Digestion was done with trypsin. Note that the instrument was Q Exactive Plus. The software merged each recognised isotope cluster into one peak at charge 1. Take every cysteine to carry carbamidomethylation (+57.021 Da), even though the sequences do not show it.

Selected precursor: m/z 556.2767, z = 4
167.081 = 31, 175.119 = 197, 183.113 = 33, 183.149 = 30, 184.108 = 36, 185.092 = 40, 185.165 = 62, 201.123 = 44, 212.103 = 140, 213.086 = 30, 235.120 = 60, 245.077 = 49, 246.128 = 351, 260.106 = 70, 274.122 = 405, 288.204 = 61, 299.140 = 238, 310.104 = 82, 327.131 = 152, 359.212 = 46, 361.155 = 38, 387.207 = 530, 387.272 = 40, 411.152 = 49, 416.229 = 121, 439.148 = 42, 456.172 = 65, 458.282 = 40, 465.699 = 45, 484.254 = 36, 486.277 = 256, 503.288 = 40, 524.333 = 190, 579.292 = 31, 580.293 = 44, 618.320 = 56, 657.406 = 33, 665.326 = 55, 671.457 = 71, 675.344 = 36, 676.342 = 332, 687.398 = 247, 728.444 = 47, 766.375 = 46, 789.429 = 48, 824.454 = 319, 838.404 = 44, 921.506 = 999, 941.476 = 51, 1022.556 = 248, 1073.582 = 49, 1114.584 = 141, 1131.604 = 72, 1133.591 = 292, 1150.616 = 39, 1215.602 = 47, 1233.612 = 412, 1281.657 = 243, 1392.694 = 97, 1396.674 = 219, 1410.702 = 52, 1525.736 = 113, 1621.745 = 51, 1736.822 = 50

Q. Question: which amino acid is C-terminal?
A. Arginine (R)

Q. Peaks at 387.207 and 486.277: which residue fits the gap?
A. Delta = 99.070; match: valine (V) (residue mass 99.068).

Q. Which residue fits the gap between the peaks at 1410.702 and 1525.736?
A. The distance between the peaks is 115.034, which fits the residue mass of aspartate (D), 115.027.

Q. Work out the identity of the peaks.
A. 175.119: y1, 184.108: internal-PN-CO, 212.103: internal-PN, 235.120: internal-PH, 245.077: internal-DE, 246.128: a2, 260.106: internal-MQ, 274.122: b2, 288.204: y2, 327.131: internal-PND, 359.212: a3, 361.155: internal-MQT, 387.207: b3, 387.272: y3, 456.172: internal-PNDE, 458.282: a4, 486.277: b4, 524.333: y4, 687.398: y5, 824.454: y6, 921.506: y7, 1022.556: y8, 1133.591: y9-NH3, 1150.616: y9, 1281.657: y10, 1392.694: y11-H2O, 1410.702: y11, 1525.736: y12, 1621.745: y13-H2O, 1736.822: y14

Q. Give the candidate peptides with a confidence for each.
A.
- CIIVPNDEMQTPHYHVLR, probability 0.98

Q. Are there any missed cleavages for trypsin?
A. Zero.

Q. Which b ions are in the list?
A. b2, b3 and b4.

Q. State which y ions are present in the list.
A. y1, y2, y3, y4, y5, y6, y7, y8, y9, y10, y11, y12 and y14.